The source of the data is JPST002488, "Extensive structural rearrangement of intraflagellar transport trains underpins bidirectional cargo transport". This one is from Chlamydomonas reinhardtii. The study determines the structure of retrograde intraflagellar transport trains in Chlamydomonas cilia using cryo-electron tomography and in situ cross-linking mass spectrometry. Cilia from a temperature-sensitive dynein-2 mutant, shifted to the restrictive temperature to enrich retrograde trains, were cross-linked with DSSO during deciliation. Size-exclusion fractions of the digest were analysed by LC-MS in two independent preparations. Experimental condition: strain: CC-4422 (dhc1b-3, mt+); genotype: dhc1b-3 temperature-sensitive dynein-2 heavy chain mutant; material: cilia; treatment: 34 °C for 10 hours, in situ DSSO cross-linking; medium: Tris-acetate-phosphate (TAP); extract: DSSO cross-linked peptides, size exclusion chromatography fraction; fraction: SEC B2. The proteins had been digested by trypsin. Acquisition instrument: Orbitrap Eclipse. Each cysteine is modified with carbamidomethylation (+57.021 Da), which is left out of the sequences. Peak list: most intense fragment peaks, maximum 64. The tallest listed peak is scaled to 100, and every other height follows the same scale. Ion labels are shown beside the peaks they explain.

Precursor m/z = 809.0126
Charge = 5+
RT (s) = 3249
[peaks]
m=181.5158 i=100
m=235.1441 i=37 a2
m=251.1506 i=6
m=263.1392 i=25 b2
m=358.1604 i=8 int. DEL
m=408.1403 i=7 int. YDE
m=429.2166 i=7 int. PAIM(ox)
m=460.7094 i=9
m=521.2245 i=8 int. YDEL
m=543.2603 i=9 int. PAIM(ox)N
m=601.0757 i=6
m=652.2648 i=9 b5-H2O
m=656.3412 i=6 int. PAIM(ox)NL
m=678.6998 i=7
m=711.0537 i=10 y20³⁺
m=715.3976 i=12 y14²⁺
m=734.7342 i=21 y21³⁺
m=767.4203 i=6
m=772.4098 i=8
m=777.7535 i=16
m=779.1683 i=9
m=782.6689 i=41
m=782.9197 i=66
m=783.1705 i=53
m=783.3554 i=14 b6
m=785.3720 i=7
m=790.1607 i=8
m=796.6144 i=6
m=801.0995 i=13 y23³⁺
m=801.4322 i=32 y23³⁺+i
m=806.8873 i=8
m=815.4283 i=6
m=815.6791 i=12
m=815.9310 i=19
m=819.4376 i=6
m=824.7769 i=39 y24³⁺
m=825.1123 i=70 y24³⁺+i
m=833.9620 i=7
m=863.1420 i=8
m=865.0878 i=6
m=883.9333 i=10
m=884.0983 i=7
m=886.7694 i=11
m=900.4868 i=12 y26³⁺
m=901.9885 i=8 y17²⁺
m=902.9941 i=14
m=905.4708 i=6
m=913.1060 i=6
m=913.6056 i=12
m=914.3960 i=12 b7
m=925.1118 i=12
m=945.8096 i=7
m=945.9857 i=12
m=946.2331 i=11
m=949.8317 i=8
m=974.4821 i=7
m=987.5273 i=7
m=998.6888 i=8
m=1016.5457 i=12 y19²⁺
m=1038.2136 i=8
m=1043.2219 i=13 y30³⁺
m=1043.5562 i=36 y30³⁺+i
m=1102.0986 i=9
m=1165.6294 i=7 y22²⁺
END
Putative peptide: YVYDELMPAIM(ox)NLAAQAVTQHVHGSGALLQQTGSVRR [0.85]
Elemental formula: C175H282N52O54S2
Theoretical neutral mass: 4040.0360 Da
Share of listed intensity explained: 43%
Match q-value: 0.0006
Source protein: Flagellar associated protein (CHLRE_14g614850v5, A0A2K3CXH6)
Position in protein: 1859-1895
Precursor neutral mass: 4040.027 Da